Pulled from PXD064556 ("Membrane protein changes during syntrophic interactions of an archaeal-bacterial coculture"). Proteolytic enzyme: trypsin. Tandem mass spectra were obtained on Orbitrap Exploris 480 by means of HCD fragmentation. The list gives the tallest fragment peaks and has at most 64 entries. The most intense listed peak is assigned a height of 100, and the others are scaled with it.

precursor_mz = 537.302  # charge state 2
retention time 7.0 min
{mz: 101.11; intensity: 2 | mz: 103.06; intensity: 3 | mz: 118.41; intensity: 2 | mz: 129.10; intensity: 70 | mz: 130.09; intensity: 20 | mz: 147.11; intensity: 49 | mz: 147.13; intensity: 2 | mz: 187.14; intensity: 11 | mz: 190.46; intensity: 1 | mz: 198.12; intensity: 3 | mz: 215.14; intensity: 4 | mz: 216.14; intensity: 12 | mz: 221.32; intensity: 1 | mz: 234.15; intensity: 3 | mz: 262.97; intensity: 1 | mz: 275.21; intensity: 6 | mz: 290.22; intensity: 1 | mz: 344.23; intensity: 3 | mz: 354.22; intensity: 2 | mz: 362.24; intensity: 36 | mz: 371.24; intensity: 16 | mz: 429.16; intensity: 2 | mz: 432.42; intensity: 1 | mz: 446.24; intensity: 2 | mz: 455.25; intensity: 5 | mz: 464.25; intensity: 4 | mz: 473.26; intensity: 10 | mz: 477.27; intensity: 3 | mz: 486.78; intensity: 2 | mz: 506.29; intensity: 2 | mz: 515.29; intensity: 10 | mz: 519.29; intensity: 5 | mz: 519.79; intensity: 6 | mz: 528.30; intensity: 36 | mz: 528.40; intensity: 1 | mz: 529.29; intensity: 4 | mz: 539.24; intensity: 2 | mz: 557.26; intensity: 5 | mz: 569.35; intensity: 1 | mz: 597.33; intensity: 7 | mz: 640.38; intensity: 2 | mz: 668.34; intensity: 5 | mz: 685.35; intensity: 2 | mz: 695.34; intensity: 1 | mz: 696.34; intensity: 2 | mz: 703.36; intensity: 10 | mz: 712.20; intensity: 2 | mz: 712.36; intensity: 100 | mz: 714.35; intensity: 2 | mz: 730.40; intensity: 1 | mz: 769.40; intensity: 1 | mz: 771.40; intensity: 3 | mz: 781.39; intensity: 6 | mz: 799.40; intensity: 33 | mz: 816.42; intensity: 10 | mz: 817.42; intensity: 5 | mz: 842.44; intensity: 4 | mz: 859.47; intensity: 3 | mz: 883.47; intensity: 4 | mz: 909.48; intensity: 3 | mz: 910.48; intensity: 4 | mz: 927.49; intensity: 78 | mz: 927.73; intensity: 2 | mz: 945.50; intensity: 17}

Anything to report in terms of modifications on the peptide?
No.

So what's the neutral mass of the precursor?
By the relation M = (m/z − 1.00728) × 2, M is 1072.589 Da.

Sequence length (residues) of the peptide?
Peptide length = 9 residues.

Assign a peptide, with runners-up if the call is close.
TLRPEDSKK [99%]

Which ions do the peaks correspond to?
* 147.11 = y1
* 275.21 = y2
* 362.24 = y3
* 477.27 = y4
* 703.36 = y6
* 859.47 = y7
* 486.78 = y8++
* 215.14 = b2
* 371.24 = b3
* 597.33 = b5
* 712.36 = b6
* 799.40 = b7
* 927.49 = b8
* 464.25 = b8++
* 129.10 = y1-H2O
* 130.09 = y1-NH3
* 344.23 = y3-H2O
* 685.35 = y6-H2O
* 842.44 = y7-NH3
* 354.22 = b3-NH3
* 695.34 = b6-NH3
* 781.39 = b7-H2O
* 909.48 = b8-H2O
* 455.25 = b8-H2O++
* 187.14 = a2
* 771.40 = a7
* 528.30 = precursor-H2O++
* 198.12 = internal-SK-H2O
* 216.14 = internal-SK
* 429.16 = internal-PEDS
* 557.26 = internal-PEDSK
* 101.11 = immonium K

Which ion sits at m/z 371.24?
m/z: 371.24 | Ion: b3 | Description: the first 3 residues (TLR), charge 1+

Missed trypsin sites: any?
1 missed: after K8.

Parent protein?
Tungsten containing formylmethanofuran dehydrogenase, subunit A (fwdA, Q6LXU8, Methanococcus maripaludis), residues 70 to 78.

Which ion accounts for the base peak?
Peak at m/z 712.36, assigned b6: the first 6 residues (TLRPED), charge 1+.